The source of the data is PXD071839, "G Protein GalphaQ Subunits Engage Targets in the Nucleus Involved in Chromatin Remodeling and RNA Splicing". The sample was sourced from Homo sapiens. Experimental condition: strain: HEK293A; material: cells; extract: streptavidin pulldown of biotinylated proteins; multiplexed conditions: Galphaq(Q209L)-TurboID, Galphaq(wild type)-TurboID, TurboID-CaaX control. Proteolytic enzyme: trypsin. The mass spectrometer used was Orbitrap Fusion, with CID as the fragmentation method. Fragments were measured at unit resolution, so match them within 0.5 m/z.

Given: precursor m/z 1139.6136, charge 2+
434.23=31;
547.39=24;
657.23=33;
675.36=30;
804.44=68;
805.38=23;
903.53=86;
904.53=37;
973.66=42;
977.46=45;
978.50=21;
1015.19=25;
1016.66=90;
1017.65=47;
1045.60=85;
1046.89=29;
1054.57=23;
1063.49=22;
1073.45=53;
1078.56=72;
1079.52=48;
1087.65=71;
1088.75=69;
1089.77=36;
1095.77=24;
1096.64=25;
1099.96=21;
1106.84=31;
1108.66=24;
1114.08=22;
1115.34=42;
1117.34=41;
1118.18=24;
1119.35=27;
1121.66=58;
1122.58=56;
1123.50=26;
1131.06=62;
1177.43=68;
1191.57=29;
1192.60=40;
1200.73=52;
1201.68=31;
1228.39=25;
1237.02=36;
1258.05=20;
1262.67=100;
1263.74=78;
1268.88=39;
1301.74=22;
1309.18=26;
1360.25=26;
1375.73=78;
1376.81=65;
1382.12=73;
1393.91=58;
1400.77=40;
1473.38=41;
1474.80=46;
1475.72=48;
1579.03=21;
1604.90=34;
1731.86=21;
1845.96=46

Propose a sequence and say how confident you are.
(+304.21)-ELQEVIALTSQELEESR
Confidence: secure

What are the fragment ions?
b1 (434.23) | b2 (547.39) | b3 (675.36) | b4 (804.44) | b4 isotope (805.38) | b5 (903.53) | b5 isotope (904.53) | y8 (977.46) | y8 isotope (978.50) | b6 (1016.66) | b6 isotope (1017.65) | y9 (1078.56) | y9 isotope (1079.52) | b7 (1087.65) | y10 (1191.57) | b8 (1200.73) | b8 isotope (1201.68) | y11 (1262.67) | y11 isotope (1263.74) | b9 (1301.74) | y12 (1375.73) | y12 isotope (1376.81) | y13 (1474.80) | y13 isotope (1475.72) | y15 (1731.86)

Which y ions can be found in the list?
y8, y9, y10, y11, y12, y13 and y15.

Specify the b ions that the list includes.
b1, b2, b3, b4, b5, b6, b7, b8 and b9.

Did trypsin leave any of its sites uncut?
Missed cleavages: none.